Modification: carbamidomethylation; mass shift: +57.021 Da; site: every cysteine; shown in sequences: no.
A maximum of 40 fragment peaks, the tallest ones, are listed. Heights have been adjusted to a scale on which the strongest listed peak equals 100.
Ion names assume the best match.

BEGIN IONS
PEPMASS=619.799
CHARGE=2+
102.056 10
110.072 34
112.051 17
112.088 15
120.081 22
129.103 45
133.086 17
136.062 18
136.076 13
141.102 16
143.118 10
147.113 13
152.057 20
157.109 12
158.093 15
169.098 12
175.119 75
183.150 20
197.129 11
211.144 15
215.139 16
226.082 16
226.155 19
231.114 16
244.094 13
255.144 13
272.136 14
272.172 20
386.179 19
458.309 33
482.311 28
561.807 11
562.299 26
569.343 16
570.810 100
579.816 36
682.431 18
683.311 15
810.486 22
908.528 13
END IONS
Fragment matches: -
Peptide: no confident match
Measured neutral mass: 1237.583 Da

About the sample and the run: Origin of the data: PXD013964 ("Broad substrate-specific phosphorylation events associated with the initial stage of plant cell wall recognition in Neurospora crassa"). Taxon: Neurospora crassa. Recorded for this sample: strain: FGSC 2489; genotype: wild type; medium: Vogel's salts, pre-grown on 2% sucrose; treatment: D-galacturonic acid + L-rhamnose; dose: 1 mM each; time: 2 minute; extract: IMAC phosphopeptide enrichment. What were the spectra measured on? Q Exactive.